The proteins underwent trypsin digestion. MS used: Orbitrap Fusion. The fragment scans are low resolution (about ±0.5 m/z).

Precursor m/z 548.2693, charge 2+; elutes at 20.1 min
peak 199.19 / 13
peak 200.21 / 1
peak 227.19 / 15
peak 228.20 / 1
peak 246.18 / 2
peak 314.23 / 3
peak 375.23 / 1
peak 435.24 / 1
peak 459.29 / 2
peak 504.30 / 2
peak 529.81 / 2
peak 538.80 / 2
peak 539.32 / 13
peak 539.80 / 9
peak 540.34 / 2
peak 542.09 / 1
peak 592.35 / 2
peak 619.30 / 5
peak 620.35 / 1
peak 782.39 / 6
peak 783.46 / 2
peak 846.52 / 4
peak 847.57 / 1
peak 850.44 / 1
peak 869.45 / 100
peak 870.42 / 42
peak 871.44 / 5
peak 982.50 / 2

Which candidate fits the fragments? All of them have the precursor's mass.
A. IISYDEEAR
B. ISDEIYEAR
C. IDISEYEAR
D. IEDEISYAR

Candidate A: IISYDEEAR.

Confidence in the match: 99%
Explained peaks: 199.19 is a2 | 227.19 is b2 | 246.18 is y2 | 314.23 is b3 | 375.23 is y3 | 459.29 is b4-18 | 504.30 is y4 | 539.32 is precursor-18(2+) | 592.35 is b5 | 619.30 is y5 | 620.35 is y5 isotope | 782.39 is y6 | 783.46 is y6 isotope | 850.44 is b7 | 869.45 is y7 | 870.42 is y7 isotope